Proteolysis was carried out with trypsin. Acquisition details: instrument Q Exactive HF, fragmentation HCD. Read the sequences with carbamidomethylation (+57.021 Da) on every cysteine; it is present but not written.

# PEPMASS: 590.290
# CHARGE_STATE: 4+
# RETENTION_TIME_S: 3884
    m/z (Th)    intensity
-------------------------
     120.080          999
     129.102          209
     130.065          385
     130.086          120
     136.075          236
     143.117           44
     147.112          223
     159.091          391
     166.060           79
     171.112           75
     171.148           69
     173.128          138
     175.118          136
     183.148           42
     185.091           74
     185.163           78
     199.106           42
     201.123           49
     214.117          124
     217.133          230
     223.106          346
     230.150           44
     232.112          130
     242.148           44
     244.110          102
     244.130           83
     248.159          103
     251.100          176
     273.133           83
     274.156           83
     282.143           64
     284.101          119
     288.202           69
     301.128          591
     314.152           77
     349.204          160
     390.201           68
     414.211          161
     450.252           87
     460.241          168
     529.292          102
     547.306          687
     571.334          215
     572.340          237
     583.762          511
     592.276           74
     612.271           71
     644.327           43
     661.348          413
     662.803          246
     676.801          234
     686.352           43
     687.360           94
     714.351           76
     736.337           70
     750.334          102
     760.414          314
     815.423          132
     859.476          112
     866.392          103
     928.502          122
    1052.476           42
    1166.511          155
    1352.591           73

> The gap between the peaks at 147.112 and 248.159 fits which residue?
The peaks are 101.047 apart, matching threonine (T) with residue mass 101.048.

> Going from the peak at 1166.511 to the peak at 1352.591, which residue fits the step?
The separation is 186.080, consistent with tryptophan (W) at residue mass 186.079.

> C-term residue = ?
Lysine (K)

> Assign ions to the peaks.
imm. F 120.080
y5 547.306
b2 301.128
b10^2+ 583.762
y6 661.348
imm. W 159.091
y7 760.414
imm. Y 136.075
b11^2+ 676.801
y1 147.112
y1-18 129.102
b3 414.211
y3 349.204
b10 1166.511
internal VN 214.117
y1-17 130.086
y8 859.476
y2 248.159
b12^2+ 750.334
y5-18 529.292
y4 450.252
a2 273.133
y5^2+ 274.156
b6 714.351
internal PT-28 171.112
b11 1352.591
y2-18 230.150
a6 686.352
internal PT 199.106

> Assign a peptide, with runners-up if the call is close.
1) YHINSVHAEDWFVVNPTTTK (near certain, 99%)

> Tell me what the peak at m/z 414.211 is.
The ion b3 gives the peak at m/z 414.211; it corresponds to the first 3 residues (YHI), charge 1+.

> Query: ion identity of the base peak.
m/z 120.080 is identified as imm. F, representing the immonium ion of phenylalanine.